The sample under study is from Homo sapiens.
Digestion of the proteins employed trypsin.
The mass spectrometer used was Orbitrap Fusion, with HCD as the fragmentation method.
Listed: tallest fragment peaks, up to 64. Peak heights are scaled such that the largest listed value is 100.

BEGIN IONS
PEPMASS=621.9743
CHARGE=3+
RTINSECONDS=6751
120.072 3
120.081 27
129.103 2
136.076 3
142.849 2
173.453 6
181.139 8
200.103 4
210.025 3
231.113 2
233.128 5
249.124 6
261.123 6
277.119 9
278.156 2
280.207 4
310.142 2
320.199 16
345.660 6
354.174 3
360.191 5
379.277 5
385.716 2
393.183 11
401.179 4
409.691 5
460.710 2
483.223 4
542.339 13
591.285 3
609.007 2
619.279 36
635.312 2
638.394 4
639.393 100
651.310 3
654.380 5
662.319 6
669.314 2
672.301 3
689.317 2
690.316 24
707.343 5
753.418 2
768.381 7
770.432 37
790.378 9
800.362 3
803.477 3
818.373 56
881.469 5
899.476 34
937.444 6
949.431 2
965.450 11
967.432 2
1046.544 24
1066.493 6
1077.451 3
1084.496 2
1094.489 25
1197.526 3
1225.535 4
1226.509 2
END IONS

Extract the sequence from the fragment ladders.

With m/z 621.9743 and charge 3+, the precursor has a neutral mass of 1862.901 Da.

For the y series, read from the C-terminus and start from water plus a proton (19.018):
y1 181.139: +162.121 = R(+6.02)
y2 280.207: +99.068 = V
y3 379.277: +99.070 = V
y4 542.339: +163.062 = Y
y5 639.393: +97.054 = P
y6 770.432: +131.039 = M
y7 899.476: +129.044 = E
y8 1046.544: +147.068 = F
What remains between the final y ion and the whole peptide (MH+)? 817.36 = a gap (residues unknown)

For the b series, read from the N-terminus and start from a proton (1.007):
b? 278.156: +277.149 = a gap (residues unknown)
b? 393.183: +115.027 = D
b? 619.279: +226.096 = a gap that could be E + P
b? 690.316: +71.037 = A
b? 818.373: +128.057 = Q
b? 965.450: +147.077 = F
b? 1094.489: +129.039 = E
b? 1225.535: +131.046 = M

The steps fix [gap 277.149]D[gap 226.096]AQFEMPYVVR(+6), where a mass stands for residues that they leave open.

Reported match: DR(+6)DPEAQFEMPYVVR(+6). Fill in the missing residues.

DR(+6) weighs 277.148, for the gap of 277.149.
PE weighs 226.095, for the gap of 226.096.
Whole peptide: calculated 1862.902 Da, measured 1862.901.

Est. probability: 0.99
Ion assignments: 181.139 y(1) | 280.207 y(2) | 379.277 y(3) | 542.339 y(4) | 639.393 y(5) | 320.199 y(5) 2+ | 770.432 y(6) | 385.716 y(6) 2+ | 899.476 y(7) | 1046.544 y(8) | 278.156 b(2) | 393.183 b(3) | 619.279 b(5) | 310.142 b(5) 2+ | 690.316 b(6) | 345.660 b(6) 2+ | 818.373 b(7) | 409.691 b(7) 2+ | 965.450 b(8) | 483.223 b(8) 2+ | 1094.489 b(9) | 1225.535 b(10) | 881.469 y(7)-H2O | 672.301 b(6)-H2O | 800.362 b(7)-H2O | 401.179 b(7)-NH3 2+ | 1077.451 b(9)-NH3 | 591.285 a(5) | 662.319 a(6) | 790.378 a(7) | 937.444 a(8) | 1066.493 a(9) | 1197.526 a(10) | 200.103 int. AQ | 233.128 int. PY-CO | 249.124 int. FE-CO | 261.123 int. PY | 277.119 int. FE | 360.191 int. PYV | 120.081 immonium F | 136.076 immonium Y